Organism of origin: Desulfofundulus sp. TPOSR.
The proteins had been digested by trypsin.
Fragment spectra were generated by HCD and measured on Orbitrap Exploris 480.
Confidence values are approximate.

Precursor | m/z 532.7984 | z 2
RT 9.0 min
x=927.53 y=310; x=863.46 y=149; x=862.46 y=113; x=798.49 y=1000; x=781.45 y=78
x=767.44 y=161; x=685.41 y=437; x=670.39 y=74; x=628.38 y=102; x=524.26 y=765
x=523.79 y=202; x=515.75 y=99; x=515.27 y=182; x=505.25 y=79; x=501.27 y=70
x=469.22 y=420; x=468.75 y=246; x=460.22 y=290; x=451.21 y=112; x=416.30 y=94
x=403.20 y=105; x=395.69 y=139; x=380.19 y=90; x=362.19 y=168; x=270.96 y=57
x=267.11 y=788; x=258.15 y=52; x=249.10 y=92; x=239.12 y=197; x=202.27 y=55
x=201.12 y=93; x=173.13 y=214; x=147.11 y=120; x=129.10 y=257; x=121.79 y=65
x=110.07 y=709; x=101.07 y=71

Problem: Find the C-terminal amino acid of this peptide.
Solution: Residue: lysine (K).

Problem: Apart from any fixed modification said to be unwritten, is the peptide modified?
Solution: None.

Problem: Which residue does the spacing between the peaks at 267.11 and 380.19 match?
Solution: The spacing comes out at 113.08. That corresponds to leucine or isoleucine (L/I), residue mass 113.08.

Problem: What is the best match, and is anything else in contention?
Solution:
  HELGPDRIK 0.99

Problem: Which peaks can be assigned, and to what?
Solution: 798.49 is y7 | 267.11 is b2 | 110.07 is imm H | 685.41 is y6 | 927.53 is y8 | 129.10 is y1-H2O | 523.79 is parent-H2O++ | 239.12 is a2 | 362.19 is b3-H2O | 147.11 is y1 | 403.20 is b7++ | 628.38 is y5 | 416.30 is y3 | 249.10 is b2-H2O | 380.19 is b3 | 781.45 is y7-NH3

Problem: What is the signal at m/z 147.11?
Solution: Ion y1 is the peak at m/z 147.11: the last residue (K), charge 1+.

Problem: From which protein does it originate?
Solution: Heterodisulfide reductase (GFC01_12475, A0A6N7ISK2, Desulfofundulus thermobenzoicus), residues 128 to 136.